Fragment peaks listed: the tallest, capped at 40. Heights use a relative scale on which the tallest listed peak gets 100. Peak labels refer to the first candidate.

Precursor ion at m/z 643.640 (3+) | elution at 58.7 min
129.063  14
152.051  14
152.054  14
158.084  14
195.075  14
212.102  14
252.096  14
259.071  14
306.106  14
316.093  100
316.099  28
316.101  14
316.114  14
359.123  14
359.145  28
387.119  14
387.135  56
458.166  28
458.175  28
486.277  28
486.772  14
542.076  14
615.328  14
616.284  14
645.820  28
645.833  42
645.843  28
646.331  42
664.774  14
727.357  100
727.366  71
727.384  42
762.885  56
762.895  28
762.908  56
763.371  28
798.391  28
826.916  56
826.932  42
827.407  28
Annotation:
  615.328 y6
  486.277 y9²⁺ +LSR
  645.833 y12²⁺ +GFD
  727.366 y13²⁺ +Y
  762.885 y14²⁺ +A
  826.916 y16²⁺ +GA
  316.093 b3-H2O
  387.135 b4-H2O
  646.331 y12²⁺ M+1
Match: EM(ox)GAAYGFDLSRPAANSR 0.90
PTMs: oxidation on M2; Calculated mass: 1927.8847 Da; Explained intensity: 38%; Backbone bonds with an ion: 6 of 17; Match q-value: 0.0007; Residues the ladder does not order: E1-M2, G3-A4, G7-D9, L10-R12, P13-R18

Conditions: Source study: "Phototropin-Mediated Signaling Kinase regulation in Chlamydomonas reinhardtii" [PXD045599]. Derived from Chlamydomonas reinhardtii. Digest: trypsin. Run on TripleTOF 5600.